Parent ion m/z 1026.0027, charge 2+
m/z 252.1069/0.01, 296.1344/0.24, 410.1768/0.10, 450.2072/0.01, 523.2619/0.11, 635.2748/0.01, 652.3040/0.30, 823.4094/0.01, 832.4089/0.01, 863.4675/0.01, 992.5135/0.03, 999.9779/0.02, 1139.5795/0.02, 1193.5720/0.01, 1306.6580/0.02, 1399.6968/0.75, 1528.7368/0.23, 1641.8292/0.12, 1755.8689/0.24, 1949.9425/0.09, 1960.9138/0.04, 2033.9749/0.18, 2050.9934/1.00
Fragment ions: 863.4675 -> y7, 992.5135 -> y8, 1139.5795 -> y9, 1399.6968 -> y11, 1528.7368 -> y12, 1641.8292 -> y13, 1755.8689 -> y14, 1949.9425 -> y15, 296.1344 -> b2, 410.1768 -> b3, 523.2619 -> b4, 652.3040 -> b5, 635.2748 -> b5-NH3, 2050.9934 -> prec
Possible peptides:
1) TH(cam)NLEPYFESFINNLR [moderate, 70%]
2) (cam)-THNLEPYFESFINNLR [very low, 20%]
The site of the modification is ambiguous.
Source protein: Keratin, type II cytoskeletal 1 (KRT1, P04264)
Species: Homo sapiens

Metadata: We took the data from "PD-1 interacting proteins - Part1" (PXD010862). The sample was taken from Mus musculus. Short-term expanded CD4+ T cells were lysed in n-dodecyl-β-maltoside buffer. Affinity purification was on Strep-Tactin beads with D-biotin elution, then tryptic digestion. Analysis was on an Orbitrap Fusion Lumos using DDA HCD for the spectral library and SWATH-MS for quantification. Recorded for this sample: material: CD4+ effector T cells; extract: Strep-Tactin affinity purification of PD-1 complexes. Protein digestion was performed with trypsin. Instrument used: Orbitrap Fusion Lumos. Note that fragments of known charge are reported as if singly charged.